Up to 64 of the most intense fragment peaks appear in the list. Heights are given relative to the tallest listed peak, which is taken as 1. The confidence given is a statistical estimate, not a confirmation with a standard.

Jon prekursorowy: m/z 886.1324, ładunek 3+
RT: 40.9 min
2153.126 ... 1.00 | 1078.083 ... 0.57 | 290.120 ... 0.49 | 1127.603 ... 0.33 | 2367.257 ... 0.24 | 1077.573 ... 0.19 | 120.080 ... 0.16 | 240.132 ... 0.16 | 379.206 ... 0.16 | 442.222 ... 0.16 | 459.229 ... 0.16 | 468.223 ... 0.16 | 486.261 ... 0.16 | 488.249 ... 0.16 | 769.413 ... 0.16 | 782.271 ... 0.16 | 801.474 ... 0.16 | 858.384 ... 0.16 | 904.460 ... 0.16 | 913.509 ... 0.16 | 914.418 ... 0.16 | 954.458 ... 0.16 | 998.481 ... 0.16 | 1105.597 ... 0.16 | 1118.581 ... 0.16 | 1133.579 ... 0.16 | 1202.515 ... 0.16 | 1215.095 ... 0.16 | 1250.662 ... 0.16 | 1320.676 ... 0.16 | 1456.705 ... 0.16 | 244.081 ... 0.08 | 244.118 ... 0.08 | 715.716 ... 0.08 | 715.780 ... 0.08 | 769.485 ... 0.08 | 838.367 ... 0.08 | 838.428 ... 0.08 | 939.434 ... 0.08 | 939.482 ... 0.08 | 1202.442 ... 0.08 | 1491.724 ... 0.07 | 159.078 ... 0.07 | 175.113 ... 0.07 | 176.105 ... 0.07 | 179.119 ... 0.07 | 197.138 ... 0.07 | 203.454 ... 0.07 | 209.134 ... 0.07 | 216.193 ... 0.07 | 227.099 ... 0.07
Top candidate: TGMLTPAALEELANIRDEVDSLGIK
Confidence: tentative
Measured neutral mass: 2655.375 Da
Peak annotations:
2153.126 ... 1.00 y20 | 1078.083 ... 0.57 unassigned | 290.120 ... 0.49 b3 | 1127.603 ... 0.33 y21^2 | 2367.257 ... 0.24 y22 | 1077.573 ... 0.19 unassigned | 120.080 ... 0.16 unassigned | 240.132 ... 0.16 internal PAA | 379.206 ... 0.16 unassigned | 442.222 ... 0.16 unassigned | 459.229 ... 0.16 unassigned | 468.223 ... 0.16 unassigned | 486.261 ... 0.16 unassigned | 488.249 ... 0.16 y9^2 | 769.413 ... 0.16 unassigned | 782.271 ... 0.16 unassigned | 801.474 ... 0.16 unassigned | 858.384 ... 0.16 unassigned | 904.460 ... 0.16 unassigned | 913.509 ... 0.16 unassigned | 914.418 ... 0.16 unassigned | 954.458 ... 0.16 unassigned | 998.481 ... 0.16 unassigned | 1105.597 ... 0.16 unassigned | 1118.581 ... 0.16 y21-18^2 | 1133.579 ... 0.16 unassigned | 1202.515 ... 0.16 unassigned | 1215.095 ... 0.16 unassigned | 1250.662 ... 0.16 unassigned | 1320.676 ... 0.16 unassigned | 1456.705 ... 0.16 unassigned | 244.081 ... 0.08 unassigned | 244.118 ... 0.08 unassigned | 715.716 ... 0.08 unassigned | 715.780 ... 0.08 unassigned | 769.485 ... 0.08 unassigned | 838.367 ... 0.08 unassigned | 838.428 ... 0.08 unassigned | 939.434 ... 0.08 unassigned | 939.482 ... 0.08 unassigned | 1202.442 ... 0.08 unassigned | 1491.724 ... 0.07 unassigned | 159.078 ... 0.07 b2 | 175.113 ... 0.07 unassigned | 176.105 ... 0.07 unassigned | 179.119 ... 0.07 unassigned | 197.138 ... 0.07 unassigned | 203.454 ... 0.07 unassigned | 209.134 ... 0.07 unassigned | 216.193 ... 0.07 unassigned | 227.099 ... 0.07 unassigned

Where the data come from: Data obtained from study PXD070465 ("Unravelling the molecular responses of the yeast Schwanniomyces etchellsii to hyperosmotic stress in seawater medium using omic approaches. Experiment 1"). Conditions of this sample: organism: Schwanniomyces etchellsii; strain: CECT 11406; material: yeast cells. The protein sample was treated with trypsin for digestion. The experiment used TripleTOF 6600+ as its mass spectrometer.